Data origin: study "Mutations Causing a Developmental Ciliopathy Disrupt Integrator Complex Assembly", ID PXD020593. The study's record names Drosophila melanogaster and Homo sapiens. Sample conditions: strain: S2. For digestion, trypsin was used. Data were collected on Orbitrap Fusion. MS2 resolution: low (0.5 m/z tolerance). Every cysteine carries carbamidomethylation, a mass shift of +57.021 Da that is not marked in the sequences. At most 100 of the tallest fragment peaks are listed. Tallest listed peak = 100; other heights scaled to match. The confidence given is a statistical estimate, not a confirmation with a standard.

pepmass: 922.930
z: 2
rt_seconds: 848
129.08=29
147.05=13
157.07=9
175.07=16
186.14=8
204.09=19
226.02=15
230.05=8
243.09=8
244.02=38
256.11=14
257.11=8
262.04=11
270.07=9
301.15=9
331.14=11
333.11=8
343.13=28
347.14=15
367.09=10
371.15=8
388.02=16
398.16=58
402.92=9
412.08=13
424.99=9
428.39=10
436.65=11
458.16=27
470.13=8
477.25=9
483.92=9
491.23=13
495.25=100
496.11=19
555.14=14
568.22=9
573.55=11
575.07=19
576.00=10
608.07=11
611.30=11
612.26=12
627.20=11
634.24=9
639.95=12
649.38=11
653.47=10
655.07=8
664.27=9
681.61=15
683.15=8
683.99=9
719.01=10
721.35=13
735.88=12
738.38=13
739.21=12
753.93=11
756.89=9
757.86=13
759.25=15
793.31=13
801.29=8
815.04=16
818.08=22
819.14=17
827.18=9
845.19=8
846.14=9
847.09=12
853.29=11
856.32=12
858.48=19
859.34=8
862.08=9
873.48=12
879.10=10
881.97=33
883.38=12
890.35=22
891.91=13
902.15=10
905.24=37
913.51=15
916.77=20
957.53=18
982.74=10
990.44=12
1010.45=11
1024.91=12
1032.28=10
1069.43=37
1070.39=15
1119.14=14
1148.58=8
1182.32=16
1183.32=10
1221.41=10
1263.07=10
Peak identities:
129.08 y(1)-H2O
147.05 y(1) or a(2)
157.07 b(2)-H2O
175.07 b(2)
204.09 y(2)
244.02 b(3)-H2O
262.04 b(3)
301.15 y(3)
333.11 a(4)
343.13 b(4)-H2O
398.16 y(4)
477.25 y(5)-H2O
495.25 y(5)
496.11 y(5) iso1
721.35 y(7)-NH3
738.38 y(7)
759.25 b(8)-NH3
853.29 y(8)
1069.43 y(10)
1070.39 y(10) iso1
1221.41 b(12)
Possible peptides: {"SSSVSSQISEDNEPPPGK": "very high, 99%"}
PTMs: none | Chemical formula: C75H121N21O33 | Calculated mass: 1843.8436 Da | Backbone bonds with an ion: 10 of 17 | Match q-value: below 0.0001 | Taxon: Drosophila melanogaster | Precursor neutral mass: 1843.845 Da